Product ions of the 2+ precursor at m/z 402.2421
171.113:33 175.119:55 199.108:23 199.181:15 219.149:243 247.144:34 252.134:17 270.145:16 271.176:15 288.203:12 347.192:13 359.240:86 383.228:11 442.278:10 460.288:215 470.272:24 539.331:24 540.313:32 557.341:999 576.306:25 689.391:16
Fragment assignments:
175.12 → y1
288.20 → y2
359.24 → y3
460.29 → y4
557.34 → y5
247.14 → b2
271.18 → y2-17
442.28 → y4-18
539.33 → y5-18
540.31 → y5-17
219.15 → a2
171.11 → int(PT-28)
199.11 → int(PT)
252.13 → int(PTA-18)
270.15 → int(PTA)
383.23 → int(PTAL)
Matches:
1. VFPTALR: tentative, 55%
2. FVPTALR: speculative, 35%
Another sequence also explains some of the peaks.

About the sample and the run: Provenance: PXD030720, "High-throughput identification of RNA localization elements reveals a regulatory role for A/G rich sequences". The sample was prepared from Mus musculus. Sample conditions: material: RNA pull-down eluate from differentiated neuronal cell lysate; extract: desthiobiotinylated RNA affinity purification. Protease used: trypsin. Instrument: Q Exactive HF. Peaks come from MaxQuant's processed lists, in which most multiply charged fragments are given as 1+.